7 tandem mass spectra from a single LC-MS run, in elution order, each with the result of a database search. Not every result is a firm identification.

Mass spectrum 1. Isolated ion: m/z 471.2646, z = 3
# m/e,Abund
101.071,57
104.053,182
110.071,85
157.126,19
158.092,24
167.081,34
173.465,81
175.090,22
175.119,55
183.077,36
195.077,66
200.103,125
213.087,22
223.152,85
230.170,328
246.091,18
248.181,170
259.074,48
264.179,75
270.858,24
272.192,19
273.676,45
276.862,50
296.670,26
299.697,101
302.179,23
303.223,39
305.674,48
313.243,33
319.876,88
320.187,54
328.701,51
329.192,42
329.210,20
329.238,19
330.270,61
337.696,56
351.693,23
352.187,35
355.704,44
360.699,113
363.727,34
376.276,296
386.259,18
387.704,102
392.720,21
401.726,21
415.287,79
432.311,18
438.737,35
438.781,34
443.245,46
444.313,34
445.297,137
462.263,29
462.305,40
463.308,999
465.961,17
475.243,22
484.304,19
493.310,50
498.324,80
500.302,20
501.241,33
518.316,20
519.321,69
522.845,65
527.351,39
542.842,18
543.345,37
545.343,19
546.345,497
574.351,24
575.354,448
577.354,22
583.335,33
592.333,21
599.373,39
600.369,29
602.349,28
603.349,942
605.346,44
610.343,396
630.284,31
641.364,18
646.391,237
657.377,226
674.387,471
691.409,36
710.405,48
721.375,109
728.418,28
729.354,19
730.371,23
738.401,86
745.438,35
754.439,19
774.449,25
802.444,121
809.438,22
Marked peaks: imm Q at 101.07 | imm M at 104.05 | internal AQ at 200.10 | y2-H2O++ at 223.15 | intact tag at 230.17 | internal GGM at 246.09 | y3-CH4SO++ at 273.68 | y3-H2O++ at 296.67 | b4++ at 302.18 | y3++ at 305.67 | a1 at 330.27 | b5++ at 337.70 | y4-H2O++ at 360.70 | y1 at 376.28 | b6-H2O++ at 392.72 | b6++ at 401.73 | b2 at 415.29 | a3 at 444.31 | y2-H2O at 445.30 | y2 at 463.31 | b7++ at 475.24 | y3-CH4SO at 546.35 | a4 at 575.35 | y3-H2O at 592.33 | b4 at 603.35 | y3 at 610.34 | a5 at 646.39 | b5 at 674.39 | y4-NH3 at 721.38 | y4 at 738.40 | y5-CH4SO at 745.44 | a6 at 774.45 | b6 at 802.44 | y5 at 809.44
Candidates, best first: {"K(tmt)GGMAQM(ox)SK(tmt)": "75%"}

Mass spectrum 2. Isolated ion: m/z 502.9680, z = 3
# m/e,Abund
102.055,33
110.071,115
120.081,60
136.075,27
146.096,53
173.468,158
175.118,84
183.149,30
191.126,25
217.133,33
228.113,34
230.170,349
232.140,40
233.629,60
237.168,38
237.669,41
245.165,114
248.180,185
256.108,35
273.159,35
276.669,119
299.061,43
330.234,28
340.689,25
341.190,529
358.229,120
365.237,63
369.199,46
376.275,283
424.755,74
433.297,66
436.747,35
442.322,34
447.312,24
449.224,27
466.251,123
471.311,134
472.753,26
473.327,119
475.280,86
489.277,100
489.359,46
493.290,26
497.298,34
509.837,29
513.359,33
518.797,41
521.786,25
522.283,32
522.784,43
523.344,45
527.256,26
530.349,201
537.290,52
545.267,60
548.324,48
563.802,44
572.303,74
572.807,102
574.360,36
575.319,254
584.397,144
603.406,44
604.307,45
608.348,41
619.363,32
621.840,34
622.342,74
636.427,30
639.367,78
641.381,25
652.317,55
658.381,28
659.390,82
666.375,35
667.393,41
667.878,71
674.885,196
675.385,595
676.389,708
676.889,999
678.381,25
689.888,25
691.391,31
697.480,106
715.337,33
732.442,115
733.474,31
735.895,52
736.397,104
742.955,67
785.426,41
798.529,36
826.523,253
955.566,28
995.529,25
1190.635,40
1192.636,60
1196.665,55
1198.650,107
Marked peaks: imm E at 102.06 | intact tag at 230.17 | y2++ at 237.17 | a1 at 330.23 | y4++ at 341.19 | b1 at 358.23 | y1 at 376.28 | b2 at 471.31 | y2 at 473.33 | y7++ at 518.80 | y3 at 530.35 | b3 at 584.40 | b4 at 697.48 | a5 at 798.53 | b5 at 826.52
Candidates, best first: {"(tmt)-QIILEEGPK(tmt), carrying a sodium ion in place of a proton (+21.982 Da) at an undetermined site": "90%"}

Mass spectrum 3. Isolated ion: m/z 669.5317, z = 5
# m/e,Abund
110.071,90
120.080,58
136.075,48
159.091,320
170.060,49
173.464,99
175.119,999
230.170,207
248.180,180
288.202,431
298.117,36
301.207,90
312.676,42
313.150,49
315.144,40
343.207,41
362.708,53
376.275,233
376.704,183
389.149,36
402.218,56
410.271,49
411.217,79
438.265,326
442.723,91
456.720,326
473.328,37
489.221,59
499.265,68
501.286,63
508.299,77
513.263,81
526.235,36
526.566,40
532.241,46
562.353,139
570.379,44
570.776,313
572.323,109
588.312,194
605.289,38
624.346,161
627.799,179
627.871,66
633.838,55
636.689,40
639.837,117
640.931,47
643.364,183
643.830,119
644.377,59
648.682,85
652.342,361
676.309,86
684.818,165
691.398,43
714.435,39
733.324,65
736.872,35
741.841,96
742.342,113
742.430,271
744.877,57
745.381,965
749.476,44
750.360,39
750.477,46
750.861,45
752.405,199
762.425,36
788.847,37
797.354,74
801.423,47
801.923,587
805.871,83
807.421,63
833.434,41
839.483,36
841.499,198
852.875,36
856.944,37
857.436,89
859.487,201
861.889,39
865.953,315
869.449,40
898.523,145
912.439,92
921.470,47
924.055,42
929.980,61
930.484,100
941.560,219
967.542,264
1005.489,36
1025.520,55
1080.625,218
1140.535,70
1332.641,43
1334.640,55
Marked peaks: imm H at 110.07 | imm W at 159.09 | intact tag at 230.17 | b1 at 301.21 | b3++ at 312.68 | internal WQ at 315.14 | y1 at 376.28 | b4++ at 376.70 | internal C(cam)LD at 389.15 | a2 at 410.27 | b2 at 438.27 | b5++ at 456.72 | y6++ at 508.30 | b6++ at 513.26 | y2 at 562.35 | b7++ at 570.78 | y7++ at 588.31 | b3 at 624.35 | b8++ at 627.80 | y8-NH3++ at 643.83 | y8++ at 652.34 | b9-NH3++ at 676.31 | b9++ at 684.82 | y3 at 691.40 | b10-NH3++ at 733.32 | y9-NH3++ at 736.87 | b10++ at 741.84 | b10++ isotope at 742.34 | y9++ at 745.38 | b4 at 752.41 | b11-NH3++ at 797.35 | y10++ at 801.92 | b11++ at 805.87 | y11-H2O++ at 856.94 | y11-NH3++ at 857.44 | y5 at 859.49 | y11++ at 865.95 | b5 at 912.44 | y12-NH3++ at 921.47 | y12++ at 929.98 | y12++ isotope at 930.48 | b6 at 1025.52 | b7 at 1140.54
Candidates, best first: {"(tmt)-AHWQC(cam)LDNNNQQLWQC(cam)RPAEWK(tmt) selected as M+3": "99%"}
Modified residues: a TMT 6/10/11-plex tag on the N-terminus, carbamidomethylation on C5, carbamidomethylation on C16 and a TMT 6/10/11-plex tag on K22

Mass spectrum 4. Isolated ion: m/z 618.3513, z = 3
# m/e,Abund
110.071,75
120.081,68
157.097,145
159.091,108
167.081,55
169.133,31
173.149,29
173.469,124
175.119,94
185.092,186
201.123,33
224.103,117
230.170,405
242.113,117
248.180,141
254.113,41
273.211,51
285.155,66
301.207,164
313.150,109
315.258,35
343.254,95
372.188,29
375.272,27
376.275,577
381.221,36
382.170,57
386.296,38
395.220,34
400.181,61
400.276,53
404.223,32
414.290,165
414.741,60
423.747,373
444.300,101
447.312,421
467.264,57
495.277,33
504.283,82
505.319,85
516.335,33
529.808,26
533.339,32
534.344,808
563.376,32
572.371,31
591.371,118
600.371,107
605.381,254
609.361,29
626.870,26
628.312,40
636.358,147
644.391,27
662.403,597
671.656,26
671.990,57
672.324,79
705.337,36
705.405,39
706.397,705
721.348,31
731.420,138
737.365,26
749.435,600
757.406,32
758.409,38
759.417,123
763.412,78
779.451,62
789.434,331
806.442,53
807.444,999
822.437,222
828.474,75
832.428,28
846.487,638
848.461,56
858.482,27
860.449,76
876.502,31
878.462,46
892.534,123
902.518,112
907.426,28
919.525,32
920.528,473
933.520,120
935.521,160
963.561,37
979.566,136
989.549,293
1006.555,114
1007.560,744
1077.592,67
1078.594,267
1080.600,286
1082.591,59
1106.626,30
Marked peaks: imm F at 120.08 | internal SP-CO at 157.10 | internal SP-H2O at 167.08 | internal SP at 185.09 | internal LS at 201.12 | internal PSG-H2O at 224.10 | intact tag at 230.17 | internal PSG at 242.11 | internal PSGA at 313.15 | a1 at 315.26 | b1 at 343.25 | y1 at 376.28 | internal PSGAS at 400.18 | y7-H2O++ at 414.74 | y7++ at 423.75 | b2 at 444.30 | y2 at 447.31 | y8++ at 467.26 | y3-H2O at 516.34 | y3 at 534.34 | a3 at 563.38 | b3 at 591.37 | y4 at 605.38 | y5-H2O at 644.39 | y5 at 662.40 | b4 at 706.40 | y6-H2O at 731.42 | y6 at 749.44 | a5 at 779.45 | b5-H2O at 789.43 | b5 at 807.44 | y7-H2O at 828.47 | y7 at 846.49 | a6 at 892.53 | b6-H2O at 902.52 | b6 at 920.53 | y8 at 933.52 | a7 at 979.57 | b7-H2O at 989.55 | b7 at 1007.56
Candidates, best first: {"(tmt)-LTFDTLSPSGASAK(tmt)": "99%"}
Modified residues: a TMT 6/10/11-plex tag on the N-terminus and a TMT 6/10/11-plex tag on K14

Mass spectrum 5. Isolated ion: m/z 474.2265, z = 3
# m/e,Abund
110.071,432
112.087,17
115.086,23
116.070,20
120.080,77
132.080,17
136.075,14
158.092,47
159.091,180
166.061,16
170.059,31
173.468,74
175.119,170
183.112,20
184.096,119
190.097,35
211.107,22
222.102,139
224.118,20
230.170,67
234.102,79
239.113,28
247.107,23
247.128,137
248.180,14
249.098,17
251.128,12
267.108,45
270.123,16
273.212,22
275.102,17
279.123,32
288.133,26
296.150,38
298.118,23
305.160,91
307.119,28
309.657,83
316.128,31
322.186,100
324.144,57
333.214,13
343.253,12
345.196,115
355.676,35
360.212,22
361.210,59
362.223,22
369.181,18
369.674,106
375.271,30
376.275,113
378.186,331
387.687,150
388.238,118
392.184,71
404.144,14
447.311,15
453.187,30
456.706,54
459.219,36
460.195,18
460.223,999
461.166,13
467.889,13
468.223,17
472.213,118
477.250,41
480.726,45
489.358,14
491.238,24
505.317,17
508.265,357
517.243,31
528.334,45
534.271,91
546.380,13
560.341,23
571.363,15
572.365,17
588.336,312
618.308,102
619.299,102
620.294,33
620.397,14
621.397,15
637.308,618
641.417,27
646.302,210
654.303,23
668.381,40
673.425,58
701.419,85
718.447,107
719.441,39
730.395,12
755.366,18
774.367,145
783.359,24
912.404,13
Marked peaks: imm H at 110.07 | imm R-NH3 at 112.09 | imm F at 120.08 | y1-NH3 at 158.09 | imm W at 159.09 | y1 at 175.12 | intact tag at 230.17 | internal HE-CO at 239.11 | internal HE-H2O at 249.10 | internal HE at 267.11 | internal EW-CO at 288.13 | internal WH-CO at 296.15 | internal EW-H2O at 298.12 | y2-NH3 at 305.16 | internal EW at 316.13 | y2 at 322.19 | internal WH at 324.14 | b1 at 345.20 | y5++ at 387.69 | b4++ at 392.18 | internal WHE at 453.19 | b5++ at 456.71 | b2 at 460.22 | p-H2O+++ at 467.89 | p-H2O+++ isotope at 468.22 | y6-NH3++ at 472.21 | y6++ at 480.73 | y3-NH3 at 491.24 | y3 at 508.27 | a3 at 618.31 | y4-H2O at 619.30 | y4 at 637.31 | b3 at 646.30 | a4 at 755.37 | y5 at 774.37 | b4 at 783.36 | b5 at 912.40
Candidates, best first: {"(tmt)-DDWHEWFR selected as M+1": "99%"}
Modified residues: a TMT 6/10/11-plex tag on the N-terminus

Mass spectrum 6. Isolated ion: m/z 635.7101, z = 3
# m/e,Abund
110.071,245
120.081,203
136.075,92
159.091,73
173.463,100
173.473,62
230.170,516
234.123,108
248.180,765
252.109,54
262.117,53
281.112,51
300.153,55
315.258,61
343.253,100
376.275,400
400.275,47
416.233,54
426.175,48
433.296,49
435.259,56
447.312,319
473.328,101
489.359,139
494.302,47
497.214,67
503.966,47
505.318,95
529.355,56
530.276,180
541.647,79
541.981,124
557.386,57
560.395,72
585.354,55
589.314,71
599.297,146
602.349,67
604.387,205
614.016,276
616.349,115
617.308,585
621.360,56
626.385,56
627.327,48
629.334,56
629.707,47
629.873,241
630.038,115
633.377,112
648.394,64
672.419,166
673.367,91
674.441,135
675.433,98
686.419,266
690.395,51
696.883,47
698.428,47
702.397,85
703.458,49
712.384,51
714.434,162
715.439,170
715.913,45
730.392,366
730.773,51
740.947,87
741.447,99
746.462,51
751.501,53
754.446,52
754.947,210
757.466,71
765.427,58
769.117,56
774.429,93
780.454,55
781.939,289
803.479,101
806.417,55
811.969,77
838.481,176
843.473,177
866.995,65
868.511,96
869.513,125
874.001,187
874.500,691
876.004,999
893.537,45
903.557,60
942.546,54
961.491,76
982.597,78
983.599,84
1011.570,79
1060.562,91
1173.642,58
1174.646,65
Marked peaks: intact tag at 230.17 | a1 at 315.26 | b1 at 343.25 | y1 at 376.28 | b2 at 400.28 | y2 at 447.31 | y3 at 560.40 | p-H2O+++ at 629.71 | p-NH3+++ at 630.04 | y4 at 674.44 | y11++ at 696.88 | b5 at 714.43 | y13++ at 781.94 | b7 at 868.51
Candidates, best first: {"(tmt)-LGLSNPGLVENIAK(tmt) with a sodium ion in place of a proton (+21.982 Da); the site is not settled": "40%"}

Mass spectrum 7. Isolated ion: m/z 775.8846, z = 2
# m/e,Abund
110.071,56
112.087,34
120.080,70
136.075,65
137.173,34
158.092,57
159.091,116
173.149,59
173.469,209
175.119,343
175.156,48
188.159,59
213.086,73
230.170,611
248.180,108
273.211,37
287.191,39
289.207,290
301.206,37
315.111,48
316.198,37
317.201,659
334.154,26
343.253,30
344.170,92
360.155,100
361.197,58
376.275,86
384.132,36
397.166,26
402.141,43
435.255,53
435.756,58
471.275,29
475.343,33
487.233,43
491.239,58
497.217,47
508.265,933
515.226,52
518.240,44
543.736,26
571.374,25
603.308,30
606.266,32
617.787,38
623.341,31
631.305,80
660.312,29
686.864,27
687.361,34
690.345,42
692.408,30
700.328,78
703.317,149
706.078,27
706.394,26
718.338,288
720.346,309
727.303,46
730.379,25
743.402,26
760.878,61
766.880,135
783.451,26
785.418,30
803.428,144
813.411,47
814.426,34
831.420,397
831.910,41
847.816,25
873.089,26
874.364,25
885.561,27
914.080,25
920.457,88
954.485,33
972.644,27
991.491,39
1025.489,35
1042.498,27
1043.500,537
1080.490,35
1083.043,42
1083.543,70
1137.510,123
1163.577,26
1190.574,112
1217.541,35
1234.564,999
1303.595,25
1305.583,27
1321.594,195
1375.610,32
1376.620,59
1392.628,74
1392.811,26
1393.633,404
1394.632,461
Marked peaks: imm R-NH3 at 112.09 | imm F at 120.08 | y1-NH3 at 158.09 | imm W at 159.09 | y1 at 175.12 | internal PD at 213.09 | intact tag at 230.17 | a1 at 289.21 | internal PGC(cam) at 315.11 | b1 at 317.20 | internal FW at 334.15 | y2-NH3 at 344.17 | internal PDF at 360.16 | y2 at 361.20 | internal PGC(cam)S at 402.14 | b3 at 471.28 | y3-NH3 at 491.24 | y3 at 508.27 | internal PGC(cam)SI at 515.23 | a4 at 603.31 | y4-NH3 at 606.27 | y10++ at 617.79 | b4 at 631.31 | a5 at 690.35 | b5-H2O at 700.33 | y5-NH3 at 703.32 | b5 at 718.34 | y5 at 720.35 | p-H2O++ at 766.88 | a6 at 803.43 | b6-H2O at 813.41 | b6 at 831.42 | y7 at 920.46 | b8-H2O at 1025.49 | b8 at 1043.50 | y8 at 1080.49 | y9 at 1137.51 | b9 at 1190.57 | y10-NH3 at 1217.54 | y10 at 1234.56
Candidates, best first: {"(tmt)-SPGC(cam)SIPDFWR": "99%"}
Modified residues: a TMT 6/10/11-plex tag on the N-terminus and carbamidomethylation on C4

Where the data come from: Species sampled: Thermochaetoides thermophila. Sample conditions: strain: CGMCC 3.17990; material: mycelium; medium: CCM medium; time: 3 days growth; temperature: 30, 50 and 55 °C mixed in one TMT set; fraction: 15. The protease used was trypsin. Spectra from Q Exactive Plus, fragmentation method HCD.